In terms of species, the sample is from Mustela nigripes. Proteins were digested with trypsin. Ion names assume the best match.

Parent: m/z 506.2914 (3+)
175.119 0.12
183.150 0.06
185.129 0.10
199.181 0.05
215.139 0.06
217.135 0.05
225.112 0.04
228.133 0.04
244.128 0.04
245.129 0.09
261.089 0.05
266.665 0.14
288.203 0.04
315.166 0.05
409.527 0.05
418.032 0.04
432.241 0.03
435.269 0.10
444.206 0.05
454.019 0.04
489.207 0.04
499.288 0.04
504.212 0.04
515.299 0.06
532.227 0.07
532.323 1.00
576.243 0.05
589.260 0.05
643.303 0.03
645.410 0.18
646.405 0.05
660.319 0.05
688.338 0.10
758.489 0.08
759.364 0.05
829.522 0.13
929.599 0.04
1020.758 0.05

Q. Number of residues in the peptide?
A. 14 amino acid residues.

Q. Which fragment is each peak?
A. y1+ +R (175.119), y2+ +L (288.203), y3+ +F (435.269), y4+ +P (532.323), y4++ (266.665), y5+ +I (645.410), y6+ +I (758.489), y7+ +A (829.522), b2+ +AI (185.129), b6+ (589.260), b7+ +V (688.338), b8+ +A (759.364), y4-NH3+ (515.299), int IM-CO (217.135), int GVA (228.133), int SGV (244.128), int IM (245.129), int ME (261.089), int SGVA (315.166)

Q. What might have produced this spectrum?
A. AIMESGVAIIPFLR [high]

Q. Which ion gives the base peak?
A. The peak at m/z 532.323 is the ion y4+, which here means the last 4 residues (PFLR), charge 1+.